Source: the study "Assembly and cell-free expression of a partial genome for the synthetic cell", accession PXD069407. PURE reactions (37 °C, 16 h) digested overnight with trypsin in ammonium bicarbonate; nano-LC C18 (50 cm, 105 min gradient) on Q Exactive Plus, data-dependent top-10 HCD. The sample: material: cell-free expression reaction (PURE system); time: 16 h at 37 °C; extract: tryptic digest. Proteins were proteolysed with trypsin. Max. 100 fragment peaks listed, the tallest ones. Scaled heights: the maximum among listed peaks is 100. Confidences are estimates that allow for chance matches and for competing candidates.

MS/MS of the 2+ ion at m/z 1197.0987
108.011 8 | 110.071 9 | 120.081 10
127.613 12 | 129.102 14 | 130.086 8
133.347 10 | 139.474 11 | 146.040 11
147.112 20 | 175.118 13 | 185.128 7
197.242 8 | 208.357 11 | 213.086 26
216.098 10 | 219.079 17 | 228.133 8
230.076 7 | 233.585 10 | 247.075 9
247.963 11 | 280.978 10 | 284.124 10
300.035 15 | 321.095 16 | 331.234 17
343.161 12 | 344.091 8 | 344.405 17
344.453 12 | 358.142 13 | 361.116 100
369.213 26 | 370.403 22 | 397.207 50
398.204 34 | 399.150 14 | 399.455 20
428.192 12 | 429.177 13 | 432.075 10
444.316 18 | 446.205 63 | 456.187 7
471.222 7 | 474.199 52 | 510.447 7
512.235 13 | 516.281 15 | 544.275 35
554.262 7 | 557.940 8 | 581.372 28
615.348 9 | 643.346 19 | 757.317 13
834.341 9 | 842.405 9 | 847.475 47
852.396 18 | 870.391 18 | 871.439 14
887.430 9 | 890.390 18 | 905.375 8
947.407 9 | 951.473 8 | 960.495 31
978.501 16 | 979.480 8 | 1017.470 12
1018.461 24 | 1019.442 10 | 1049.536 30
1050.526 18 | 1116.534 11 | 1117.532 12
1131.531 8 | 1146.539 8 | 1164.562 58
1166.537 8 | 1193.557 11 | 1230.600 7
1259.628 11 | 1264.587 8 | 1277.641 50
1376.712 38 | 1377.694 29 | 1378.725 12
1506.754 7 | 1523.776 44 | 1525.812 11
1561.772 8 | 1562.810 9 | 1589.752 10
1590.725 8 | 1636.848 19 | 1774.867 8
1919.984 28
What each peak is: none made
First choice: no peptide assigned
Precursor neutral mass: 2392.183 Da